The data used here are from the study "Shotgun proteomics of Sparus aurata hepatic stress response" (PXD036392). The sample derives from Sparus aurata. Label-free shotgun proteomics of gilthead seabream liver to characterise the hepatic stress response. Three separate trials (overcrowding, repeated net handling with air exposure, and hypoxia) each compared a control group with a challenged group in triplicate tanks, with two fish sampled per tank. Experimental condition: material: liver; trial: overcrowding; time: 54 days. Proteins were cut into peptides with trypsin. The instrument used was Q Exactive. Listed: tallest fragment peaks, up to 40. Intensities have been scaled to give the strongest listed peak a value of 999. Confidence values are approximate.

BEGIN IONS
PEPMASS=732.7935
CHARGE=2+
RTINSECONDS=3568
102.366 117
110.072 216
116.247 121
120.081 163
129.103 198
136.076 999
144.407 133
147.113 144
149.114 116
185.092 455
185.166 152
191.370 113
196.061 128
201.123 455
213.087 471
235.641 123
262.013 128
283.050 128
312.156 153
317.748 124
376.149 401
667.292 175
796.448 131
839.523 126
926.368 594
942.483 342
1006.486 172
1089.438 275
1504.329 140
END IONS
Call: DPYYGSDEDFEK
Reliability: 90%
Modified residues: none; Molecular formula: C65H85N13O26; Matched intensity: 55%; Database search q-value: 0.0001; Protein match: Low molecular weight phosphotyrosine protein phosphatase (ACP1, A0A671XJT3); Neutral mass: 1463.572 Da
Peak identities: immonium F 120.08, y1-H2O 129.10, immonium Y 136.08, y1 147.11, a2 185.09, b2 213.09, b3 376.15, y5 667.29, y8 926.37, y9 1089.44